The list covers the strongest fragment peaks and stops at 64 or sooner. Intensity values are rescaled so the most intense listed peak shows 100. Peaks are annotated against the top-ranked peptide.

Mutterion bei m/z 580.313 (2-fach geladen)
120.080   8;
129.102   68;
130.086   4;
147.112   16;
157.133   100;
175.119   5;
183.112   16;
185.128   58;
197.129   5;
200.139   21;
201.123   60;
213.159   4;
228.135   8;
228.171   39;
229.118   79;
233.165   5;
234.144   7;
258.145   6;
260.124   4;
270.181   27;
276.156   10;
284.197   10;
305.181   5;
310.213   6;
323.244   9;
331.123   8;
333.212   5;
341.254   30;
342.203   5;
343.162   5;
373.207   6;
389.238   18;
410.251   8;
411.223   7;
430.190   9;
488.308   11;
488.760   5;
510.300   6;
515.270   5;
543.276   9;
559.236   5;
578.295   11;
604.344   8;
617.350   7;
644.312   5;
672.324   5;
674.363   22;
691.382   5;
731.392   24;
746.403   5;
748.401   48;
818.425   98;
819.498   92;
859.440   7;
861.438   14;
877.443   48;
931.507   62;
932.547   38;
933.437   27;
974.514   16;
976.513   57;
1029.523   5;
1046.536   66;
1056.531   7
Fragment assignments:
y1 +K 147.112
y2 +E 276.156
y3 +L 389.238
y4 +V 488.308
y5 +E 617.350
y6 +N 731.392
y7 +S 818.425
y8 +I 931.507
y9 +D 1046.536
b2 +ID 229.118
b3 +I 342.203
b5 +SN 543.276
b6 +E 672.324
y1-H2O 129.102
y1-NH3 130.086
y2-H2O 258.145
b4-H2O 411.223
a2 201.123
int(SNE) 331.123
int(NEV) 343.162
int(DISN) 430.190
Top hit: IDISNEVLEK
Match confidence: secure
PTMs: none
Chemical formula: C50H86N12O19
Backbone bonds with an ion: 9 of 9
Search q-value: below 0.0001
Looks chimeric with: AIVEGINMVSK, 2+, precursor 580.82. Ions: b2 185.128, y2 234.144, b3 284.197, y3 333.212, y5 578.295, y6 691.382, y7 748.401, y8 877.443, y9 976.513

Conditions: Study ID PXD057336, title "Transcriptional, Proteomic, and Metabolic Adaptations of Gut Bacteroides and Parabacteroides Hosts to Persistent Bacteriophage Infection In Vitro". The peptides result from digestion with trypsin. Instrument and fragmentation method: Orbitrap Exploris 480, HCD.